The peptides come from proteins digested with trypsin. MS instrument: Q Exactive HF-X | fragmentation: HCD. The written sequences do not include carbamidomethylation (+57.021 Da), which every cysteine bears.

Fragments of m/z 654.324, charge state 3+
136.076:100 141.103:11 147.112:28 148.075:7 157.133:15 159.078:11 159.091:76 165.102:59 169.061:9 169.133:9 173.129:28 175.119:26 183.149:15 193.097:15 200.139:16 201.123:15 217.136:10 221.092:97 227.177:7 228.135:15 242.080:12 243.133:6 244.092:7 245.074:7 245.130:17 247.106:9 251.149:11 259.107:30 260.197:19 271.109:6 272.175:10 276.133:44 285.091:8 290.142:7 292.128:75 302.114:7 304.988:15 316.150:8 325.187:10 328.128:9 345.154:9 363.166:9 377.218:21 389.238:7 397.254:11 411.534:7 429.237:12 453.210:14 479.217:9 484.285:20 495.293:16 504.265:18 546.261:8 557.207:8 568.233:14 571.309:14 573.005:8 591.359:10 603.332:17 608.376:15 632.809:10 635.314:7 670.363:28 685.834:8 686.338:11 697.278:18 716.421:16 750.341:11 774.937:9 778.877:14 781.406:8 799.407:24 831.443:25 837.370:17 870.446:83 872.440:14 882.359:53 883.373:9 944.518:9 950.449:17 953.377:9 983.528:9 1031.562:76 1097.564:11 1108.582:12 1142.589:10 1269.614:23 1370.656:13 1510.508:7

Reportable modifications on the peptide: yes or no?
No modifications to list.

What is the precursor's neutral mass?
The calculation (m/z − 1.00728) × 3 returns 1959.950 Da.

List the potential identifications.
YGAIWTGDNIAEWSHLK
Probability: 0.99

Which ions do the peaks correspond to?
136.076 imm. Y; 147.112 y1; 159.091 imm. W; 193.097 a2; 221.092 b2; 260.197 y2; 292.128 b3; 345.154 int. WTG; 397.254 y3; 484.285 y4; 635.314 y11²⁺; 670.363 y5; 685.834 y12²⁺; 686.338 y12²⁺ 13C; 778.877 y13²⁺; 781.406 y6-H2O; 799.407 y6; 870.446 y7; 983.528 y8; 1097.564 y9; 1269.614 y11; 1370.656 y12